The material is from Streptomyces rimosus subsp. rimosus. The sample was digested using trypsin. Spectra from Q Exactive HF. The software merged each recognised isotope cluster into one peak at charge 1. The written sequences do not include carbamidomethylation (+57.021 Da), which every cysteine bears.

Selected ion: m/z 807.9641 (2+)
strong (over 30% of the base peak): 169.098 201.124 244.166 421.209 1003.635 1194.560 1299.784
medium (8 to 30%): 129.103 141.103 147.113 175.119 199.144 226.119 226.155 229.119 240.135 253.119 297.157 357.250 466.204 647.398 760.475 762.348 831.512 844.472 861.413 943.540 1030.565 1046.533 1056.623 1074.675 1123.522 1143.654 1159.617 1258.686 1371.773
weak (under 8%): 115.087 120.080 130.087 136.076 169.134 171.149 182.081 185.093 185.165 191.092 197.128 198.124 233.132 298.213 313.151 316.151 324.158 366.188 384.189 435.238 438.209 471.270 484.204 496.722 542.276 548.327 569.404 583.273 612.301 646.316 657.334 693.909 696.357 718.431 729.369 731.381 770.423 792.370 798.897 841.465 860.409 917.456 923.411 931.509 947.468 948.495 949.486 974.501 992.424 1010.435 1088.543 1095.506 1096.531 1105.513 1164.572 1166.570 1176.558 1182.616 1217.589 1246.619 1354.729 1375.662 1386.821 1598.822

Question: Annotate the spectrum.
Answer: 147.113 -> y1 | 244.166 -> y2 | 357.250 -> y3 | 569.404 -> y5 | 1003.635 -> y9 | 1074.675 -> y10 | 1299.784 -> y12 | 1386.821 -> y13 | 693.909 -> y13^2 | 229.119 -> b2 | 316.151 -> b3 | 612.301 -> b6 | 947.468 -> b9 | 1046.533 -> b10 | 1159.617 -> b11 | 1258.686 -> b12 | 1371.773 -> b13 | 129.103 -> y1-H2O | 130.087 -> y1-NH3 | 226.155 -> y2-H2O | 1354.729 -> b13-NH3 | 201.124 -> a2 | 297.157 -> int PQA | 313.151 -> int SPQ | 384.189 -> int SPQA | 435.238 -> int PTHV

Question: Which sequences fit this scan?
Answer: DISPQAPTHVLVIPK 99%

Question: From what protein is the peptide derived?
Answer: HIT-like protein (SRIMR7_27430, A0ABY3ZBR8), residues 35 to 49.

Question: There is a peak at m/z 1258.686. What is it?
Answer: Assignment for m/z 1258.686: b12, i.e. the first 12 residues (DISPQAPTHVLV), charge 1+.

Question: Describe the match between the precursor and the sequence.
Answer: The theoretical m/z is 807.9643, which gives an error of -0.3 ppm.

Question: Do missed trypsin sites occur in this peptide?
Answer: The peptide contains none.